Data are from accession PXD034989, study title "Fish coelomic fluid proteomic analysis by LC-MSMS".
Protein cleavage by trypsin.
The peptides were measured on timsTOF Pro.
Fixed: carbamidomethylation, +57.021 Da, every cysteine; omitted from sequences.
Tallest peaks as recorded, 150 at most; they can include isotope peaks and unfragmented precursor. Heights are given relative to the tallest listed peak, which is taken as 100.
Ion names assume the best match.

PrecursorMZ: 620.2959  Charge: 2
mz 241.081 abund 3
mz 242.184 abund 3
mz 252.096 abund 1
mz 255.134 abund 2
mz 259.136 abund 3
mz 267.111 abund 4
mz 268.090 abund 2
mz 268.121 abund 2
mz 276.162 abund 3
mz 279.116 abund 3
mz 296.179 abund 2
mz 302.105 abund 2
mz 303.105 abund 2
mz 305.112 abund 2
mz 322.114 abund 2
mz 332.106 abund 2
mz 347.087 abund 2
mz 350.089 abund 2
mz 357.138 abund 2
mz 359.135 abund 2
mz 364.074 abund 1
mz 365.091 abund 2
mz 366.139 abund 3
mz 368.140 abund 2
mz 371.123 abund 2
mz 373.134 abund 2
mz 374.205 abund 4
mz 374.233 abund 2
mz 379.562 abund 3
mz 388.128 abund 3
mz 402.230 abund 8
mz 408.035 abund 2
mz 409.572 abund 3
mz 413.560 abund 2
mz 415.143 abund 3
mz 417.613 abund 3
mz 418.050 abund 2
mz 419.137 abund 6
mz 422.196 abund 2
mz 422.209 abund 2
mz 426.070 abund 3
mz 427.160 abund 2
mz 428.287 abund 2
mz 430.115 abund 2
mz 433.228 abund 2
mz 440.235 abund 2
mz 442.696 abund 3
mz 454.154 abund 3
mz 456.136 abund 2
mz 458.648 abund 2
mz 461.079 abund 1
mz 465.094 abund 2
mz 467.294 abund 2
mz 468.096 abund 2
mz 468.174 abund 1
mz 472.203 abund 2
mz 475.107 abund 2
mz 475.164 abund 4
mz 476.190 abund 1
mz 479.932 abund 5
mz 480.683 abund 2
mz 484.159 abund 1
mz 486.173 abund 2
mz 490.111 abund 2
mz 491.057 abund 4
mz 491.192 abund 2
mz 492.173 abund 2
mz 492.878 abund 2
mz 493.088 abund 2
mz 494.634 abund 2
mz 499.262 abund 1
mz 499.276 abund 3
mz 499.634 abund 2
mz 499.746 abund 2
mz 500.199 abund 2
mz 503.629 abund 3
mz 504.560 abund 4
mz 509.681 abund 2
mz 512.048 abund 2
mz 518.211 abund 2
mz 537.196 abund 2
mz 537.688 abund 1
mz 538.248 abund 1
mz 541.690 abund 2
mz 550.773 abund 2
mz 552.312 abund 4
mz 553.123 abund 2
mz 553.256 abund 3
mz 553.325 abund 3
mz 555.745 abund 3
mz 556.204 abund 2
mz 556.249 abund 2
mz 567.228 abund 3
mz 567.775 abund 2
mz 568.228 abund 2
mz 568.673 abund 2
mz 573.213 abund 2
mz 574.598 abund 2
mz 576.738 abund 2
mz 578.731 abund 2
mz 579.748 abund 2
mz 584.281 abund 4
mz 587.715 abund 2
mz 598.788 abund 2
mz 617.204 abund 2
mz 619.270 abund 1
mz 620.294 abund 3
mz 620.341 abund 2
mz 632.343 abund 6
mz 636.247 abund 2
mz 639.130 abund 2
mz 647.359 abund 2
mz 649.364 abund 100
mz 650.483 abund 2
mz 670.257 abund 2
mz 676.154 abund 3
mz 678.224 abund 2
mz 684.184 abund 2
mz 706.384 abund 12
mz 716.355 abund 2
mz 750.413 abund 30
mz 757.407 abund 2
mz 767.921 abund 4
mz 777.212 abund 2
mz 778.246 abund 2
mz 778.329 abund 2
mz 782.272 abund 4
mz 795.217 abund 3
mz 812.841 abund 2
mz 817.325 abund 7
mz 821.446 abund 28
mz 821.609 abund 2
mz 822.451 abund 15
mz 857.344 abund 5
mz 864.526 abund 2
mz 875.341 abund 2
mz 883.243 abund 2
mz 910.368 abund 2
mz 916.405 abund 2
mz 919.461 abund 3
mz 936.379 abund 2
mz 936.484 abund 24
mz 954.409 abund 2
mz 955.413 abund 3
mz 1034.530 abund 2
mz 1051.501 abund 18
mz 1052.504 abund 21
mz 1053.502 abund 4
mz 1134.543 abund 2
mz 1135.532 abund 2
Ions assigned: 276.162 (y2 +TR) | 552.312 (y4 +LY) | 649.364 (y5 +P) | 750.413 (y6 +T) | 821.446 (y7 +A) | 936.484 (y8 +D) | 1051.501 (y9 +D) | 419.137 (b4) | 259.136 (y2-NH3) | 422.196 (y3-NH3) | 632.343 (y5-NH3) | 919.461 (y8-NH3) | 1134.543 (y10-H2O) | 1135.532 (y10-NH3) | 567.775 (y10-H2O^2) | 573.213 (b6-H2O) | 670.257 (b7-H2O) | 620.294 (prec^2) | 332.106 (internal-TDD) | 374.205 (internal-PLY) | 822.451 (y7 iso1) | 1052.504 (y9 iso1) | 1053.502 (y9 iso2)
Sequences that fit:
  STDDATPLYTR (prob. 99%)
Mods: none
Chemical formula: C52H82N14O21
Calculated mass: 1238.5779 Da
Precursor error: -0.5 ppm
Share of listed intensity explained: 49%
Backbone bonds with an ion: 7 of 10
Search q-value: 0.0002
Residues whose order the peaks leave open: S1-T2, L8-Y9, T10-R11